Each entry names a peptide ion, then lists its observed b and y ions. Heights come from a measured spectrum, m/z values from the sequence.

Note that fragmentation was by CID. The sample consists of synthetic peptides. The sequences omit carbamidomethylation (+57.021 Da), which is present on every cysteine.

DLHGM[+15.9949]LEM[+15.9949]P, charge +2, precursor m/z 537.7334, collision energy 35
959.432=1.00 <y8>
959.396=1.00 <b8>
846.348=0.03 <y7>
812.361=0.33 <b7>
709.290=0.02 <y6>
683.318=0.14 <b6>
652.268=0.02 <y5>
570.234=0.06 <b5>
505.233=0.13 <y4>
480.220=0.97 <y8^2>
480.202=0.97 <b8^2>
423.678=0.09 <y7^2>
423.199=0.09 <b4>
406.684=0.04 <b7^2>
392.149=0.06 <y3>
366.177=0.04 <b3>
342.163=0.01 <b6^2>
263.106=0.11 <y2>
229.118=0.04 <b2>
212.103=0.01 <b4^2>

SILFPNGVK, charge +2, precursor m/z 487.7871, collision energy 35
887.535=0.01 <y8>
828.461=0.02 <b8>
774.451=1.00 <y7>
729.393=0.01 <b7>
672.372=0.01 <b6>
661.367=0.39 <y6>
558.329=0.01 <b5>
514.298=0.25 <y5>
461.276=0.14 <b4>
444.271=0.02 <y8^2>
417.246=0.01 <y4>
387.729=0.11 <y7^2>
331.187=0.01 <y6^2>
314.207=0.15 <b3>
303.203=0.01 <y3>
257.653=0.01 <y5^2>
246.181=0.01 <y2>
201.123=0.26 <b2>
147.113=0.01 <y1>

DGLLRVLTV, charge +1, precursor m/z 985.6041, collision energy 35
870.577=1.00 <y8>
868.525=0.04 <b8>
813.556=0.01 <y7>
767.477=0.02 <b7>
700.472=0.01 <y6>
654.393=0.01 <b6>
587.388=0.01 <y5>
555.325=0.03 <b5>
431.286=0.01 <y4>
399.224=0.01 <b4>
332.218=0.01 <y3>
286.140=0.01 <b3>

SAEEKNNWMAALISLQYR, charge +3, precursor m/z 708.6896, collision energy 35
1836.943=0.01 <y15>
1658.821=0.01 <b15>
1545.737=0.01 <b14>
1458.705=0.01 <b13>
1345.620=0.03 <b12>
1232.536=0.05 <b11>
1165.640=0.01 <y10>
1161.499=0.03 <b10>
1090.462=0.05 <b9>
1034.599=0.06 <y9>
1019.015=0.01 <y17^2>
983.496=0.01 <y16^2>
975.475=0.23 <b17^2>
963.562=0.09 <y8>
959.422=0.05 <b8>
918.975=0.01 <y15^2>
893.943=0.30 <b16^2>
892.525=0.16 <y7>
854.454=0.01 <y14^2>
829.914=0.12 <b15^2>
790.406=0.01 <y13^2>
779.441=0.70 <y6>
773.372=0.57 <b14^2>
773.342=0.57 <b7>
733.385=0.01 <y12^2>
729.856=0.22 <b13^2>
676.363=0.01 <y11^2>
673.314=0.94 <b12^2>
666.357=1.00 <y5>
659.299=0.15 <b6>
616.772=0.47 <b11^2>
583.324=0.01 <y10^2>
581.253=0.12 <b10^2>
579.325=0.63 <y4>
545.735=0.07 <b9^2>
545.257=0.07 <b5>
517.803=0.02 <y9^2>
482.285=0.01 <y8^2>
480.215=0.02 <b8^2>
466.241=0.50 <y3>
446.766=0.02 <y7^2>
417.162=0.02 <b4>
390.224=0.02 <y6^2>
387.175=0.01 <b7^2>
338.182=0.26 <y2>
330.153=0.01 <b6^2>
290.166=0.01 <y4^2>
288.119=0.01 <b3>
273.132=0.01 <b5^2>

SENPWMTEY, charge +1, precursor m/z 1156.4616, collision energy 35
1069.430=0.01 <y8>
975.388=1.00 <b8>
940.387=0.44 <y7>
846.345=0.35 <b7>
826.344=0.80 <y6>
745.297=0.50 <b6>
729.291=0.05 <y5>
614.257=0.09 <b5>
543.212=0.03 <y4>
428.178=0.01 <b4>
412.171=0.01 <y3>
331.125=0.01 <b3>

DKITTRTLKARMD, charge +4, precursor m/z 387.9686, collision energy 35
929.541=0.01 <b8>
834.450=0.01 <y7>
816.457=0.01 <b7>
733.403=0.01 <y6>
717.417=0.01 <y12^2>
715.410=0.01 <b6>
653.369=0.01 <y11^2>
620.318=0.02 <y5>
596.827=0.15 <y10^2>
564.840=0.01 <b10^2>
559.309=0.01 <b5>
546.303=0.06 <y9^2>
529.322=0.05 <b9^2>
495.779=0.01 <y8^2>
492.223=0.21 <y4>
478.613=0.11 <y12^3>
472.610=0.07 <b12^3>
465.274=0.06 <b8^2>
435.915=1.00 <y11^3>
428.930=0.04 <b11^3>
421.186=0.05 <y3>
417.729=0.01 <y7^2>
408.732=0.02 <b7^2>
398.220=0.20 <y10^3>
367.205=0.01 <y6^2>
364.538=0.02 <y9^3>
357.213=0.03 <b3>
353.217=0.01 <b9^3>
330.855=0.03 <y8^3>
310.663=0.02 <y5^2>
280.158=0.01 <b5^2>
278.822=0.01 <y7^3>
265.085=0.01 <y2>
246.615=0.04 <y4^2>
245.139=0.01 <y6^3>
244.129=0.02 <b2>
229.634=0.01 <b4^2>
211.097=0.01 <y3^2>
207.444=0.01 <y5^3>
134.045=0.02 <y1>

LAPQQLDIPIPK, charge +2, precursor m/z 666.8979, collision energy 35
1219.704=0.01 <y11>
1186.683=0.01 <b11>
1148.667=0.01 <y10>
1089.630=0.04 <b10>
1051.615=0.01 <y9>
976.546=0.01 <b9>
923.556=0.02 <y8>
879.493=0.04 <b8>
795.497=0.02 <y7>
766.409=0.01 <b7>
682.413=0.02 <y6>
651.382=0.02 <b6>
610.356=0.01 <y11^2>
574.837=1.00 <y10^2>
567.386=0.04 <y5>
538.298=0.01 <b5>
526.311=0.01 <y9^2>
462.282=0.01 <y8^2>
454.302=0.05 <y4>
410.240=0.01 <b4>
398.252=0.01 <y7^2>
357.250=0.01 <y3>
282.181=0.01 <b3>
244.166=0.03 <y2>

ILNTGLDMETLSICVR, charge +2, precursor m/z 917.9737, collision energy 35
1660.828=0.09 <b15>
1608.772=0.06 <y14>
1561.760=0.02 <b14>
1494.729=0.18 <y13>
1401.729=0.15 <b13>
1393.681=0.24 <y12>
1336.660=0.20 <y11>
1288.645=0.13 <b12>
1223.576=0.68 <y10>
1201.613=0.36 <b11>
1108.549=0.30 <y9>
1088.529=0.14 <b10>
987.482=0.11 <b9>
977.508=0.37 <y8>
861.432=0.04 <y15^2>
858.439=0.11 <b8>
848.466=0.51 <y7>
804.890=0.30 <y14^2>
747.868=0.33 <y13^2>
747.418=0.33 <y6>
727.398=0.14 <b7>
697.344=0.01 <y12^2>
634.334=1.00 <y5>
612.372=0.08 <b6>
612.292=0.08 <y10^2>
547.302=0.32 <y4>
499.287=0.06 <b5>
489.258=0.02 <y8^2>
442.266=0.02 <b4>
434.218=0.48 <y3>
341.218=0.06 <b3>
274.187=0.03 <y2>

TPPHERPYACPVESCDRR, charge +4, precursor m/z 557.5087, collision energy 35
1405.668=0.01 <b12>
1209.547=0.01 <b10>
1049.516=0.01 <b9>
1018.473=0.01 <y8>
978.479=0.01 <b8>
966.434=0.01 <y15^2>
897.904=0.01 <y14^2>
891.390=0.01 <b15^2>
822.352=0.01 <y6>
815.416=0.01 <b7>
811.375=0.01 <b14^2>
767.859=0.02 <b13^2>
755.332=0.02 <y12^2>
718.363=0.01 <b6>
709.327=0.04 <y17^3>
706.806=0.01 <y11^2>
693.310=0.01 <y5>
676.976=1.00 <y16^3>
653.803=0.01 <b11^2>
632.938=0.01 <b16^3>
625.274=0.01 <y10^2>
606.278=0.01 <y4>
605.277=0.01 <b10^2>
598.939=0.04 <y14^3>
594.596=0.01 <b15^3>
589.756=0.01 <y9^2>
562.262=0.01 <b5>
541.252=0.01 <b14^3>
525.262=0.01 <b9^2>
512.242=0.01 <b13^3>
509.740=0.02 <y8^2>
503.891=0.03 <y12^3>
489.743=0.01 <b8^2>
469.228=0.01 <b12^3>
461.214=0.01 <y7^2>
446.247=0.01 <y3>
436.205=0.01 <b11^3>
433.219=0.01 <b4>
417.185=0.01 <y10^3>
411.680=0.01 <y6^2>
408.212=0.01 <b7^2>
403.854=0.01 <b10^3>
393.506=0.01 <y9^3>
359.685=0.01 <b6^2>
350.510=0.01 <b9^3>
347.158=0.05 <y5^2>
340.163=0.01 <y8^3>
331.220=0.02 <y2>
296.160=0.01 <b3>
281.635=0.01 <b5^2>
272.477=0.01 <b7^3>
240.126=0.01 <b6^3>
223.627=0.01 <y3^2>
217.113=0.01 <b4^2>
199.108=0.03 <b2>
175.119=0.01 <y1>
166.114=0.04 <y2^2>

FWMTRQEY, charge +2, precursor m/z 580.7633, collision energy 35
1013.451=0.03 <y7>
979.445=0.15 <b7>
850.403=0.09 <b6>
827.372=1.00 <y6>
722.344=0.08 <b5>
696.331=0.33 <y5>
595.283=0.09 <y4>
566.243=0.04 <b4>
507.229=0.06 <y7^2>
490.226=0.45 <b7^2>
465.195=0.07 <b3>
439.182=0.03 <y3>
425.705=0.02 <b6^2>
414.189=0.01 <y6^2>
361.676=0.01 <b5^2>
334.155=0.60 <b2>
311.124=0.02 <y2>
298.145=0.01 <y4^2>
182.081=0.06 <y1>